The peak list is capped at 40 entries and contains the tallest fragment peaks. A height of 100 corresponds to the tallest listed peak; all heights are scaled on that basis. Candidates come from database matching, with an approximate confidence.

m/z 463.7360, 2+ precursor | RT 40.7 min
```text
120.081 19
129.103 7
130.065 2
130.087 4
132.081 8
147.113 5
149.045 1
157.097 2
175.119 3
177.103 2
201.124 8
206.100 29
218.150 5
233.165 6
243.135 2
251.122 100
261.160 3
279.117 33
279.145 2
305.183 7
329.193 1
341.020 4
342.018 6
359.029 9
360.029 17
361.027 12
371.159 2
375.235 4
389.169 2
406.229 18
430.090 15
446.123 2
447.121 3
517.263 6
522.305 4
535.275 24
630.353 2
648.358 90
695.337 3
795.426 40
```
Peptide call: MFIETSAK
Conf.: 99%
Modifications: none | Calculated monoisotopic mass: 925.4579 Da | Measured neutral mass: 925.457 Da | Order not fixed by the main ion series: none
Fragment ions:
y1 147.113
y2 218.150
y3 305.183
y4 406.229
y5 535.275
y6 648.358
y7 795.426
b2 279.117
y1-H2O 129.103
y1-NH3 130.087
y2-NH3 201.124
y5-H2O 517.263
y6-H2O 630.353
a2 251.122
int(FI-CO) 233.165
int(IE) 243.135
int(FI) 261.160
int(ETSA) 389.169
immonium F 120.081

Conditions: The sample originates from Homo sapiens. Fragmentation used: HCD.